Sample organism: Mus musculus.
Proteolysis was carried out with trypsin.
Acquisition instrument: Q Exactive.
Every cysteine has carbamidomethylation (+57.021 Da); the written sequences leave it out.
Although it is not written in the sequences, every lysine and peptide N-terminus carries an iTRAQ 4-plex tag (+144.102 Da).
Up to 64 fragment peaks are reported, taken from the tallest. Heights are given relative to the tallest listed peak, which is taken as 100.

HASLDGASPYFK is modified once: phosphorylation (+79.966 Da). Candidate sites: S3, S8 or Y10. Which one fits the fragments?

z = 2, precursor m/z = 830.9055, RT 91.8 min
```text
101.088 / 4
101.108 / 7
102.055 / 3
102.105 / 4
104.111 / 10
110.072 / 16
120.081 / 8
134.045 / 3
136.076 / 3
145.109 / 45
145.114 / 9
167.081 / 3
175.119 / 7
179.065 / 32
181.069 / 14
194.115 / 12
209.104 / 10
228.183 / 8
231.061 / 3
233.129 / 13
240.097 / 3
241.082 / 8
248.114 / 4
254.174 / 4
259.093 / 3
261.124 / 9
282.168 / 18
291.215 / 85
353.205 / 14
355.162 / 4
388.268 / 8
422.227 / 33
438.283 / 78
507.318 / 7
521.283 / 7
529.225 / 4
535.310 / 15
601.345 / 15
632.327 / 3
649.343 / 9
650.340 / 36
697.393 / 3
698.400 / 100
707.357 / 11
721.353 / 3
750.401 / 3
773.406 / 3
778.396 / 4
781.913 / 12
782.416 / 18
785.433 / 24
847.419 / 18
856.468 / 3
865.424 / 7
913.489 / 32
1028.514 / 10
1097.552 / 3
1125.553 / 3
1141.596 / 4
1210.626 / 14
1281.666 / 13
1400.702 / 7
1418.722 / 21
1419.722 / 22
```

y5+ at 785.433, y7+ at 913.489 and y8+ at 1028.514 can be explained by S3 but not by S8. The evidence from y4+ at 698.400, y5+ at 785.433 and y7+ at 913.489 fits S3 and not Y10. It sits on S3: HAS(+79.97)LDGASPYFK.

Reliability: firm, 99%
Matched peaks: 698.40 -> y4+, 291.22 -> y1+, 438.28 -> y2+, 145.11 -> whole tag, 650.34 -> b5-H3PO4+, 422.23 -> b3-H3PO4+, 913.49 -> y7+, 785.43 -> y5+, 782.42 -> precursor-H3PO4++ M+1, 282.17 -> b1+, 110.07 -> Imm-H, 535.31 -> b4-H3PO4+, 601.35 -> y3+, 353.21 -> b2+, 1210.63 -> y10-H3PO4+, 233.13 -> internal PY-CO, 1281.67 -> y11-H3PO4+, 781.91 -> precursor-H3PO4++, 707.36 -> b6-H3PO4+, 1028.51 -> y8+, 261.12 -> internal PY, 120.08 -> Imm-F, 865.42 -> b8-H3PO4+, 778.40 -> b7-H3PO4+, 1141.60 -> y9+, 254.17 -> a1+, 136.08 -> Imm-Y, 856.47 -> y6+, 1125.55 -> b10-H3PO4+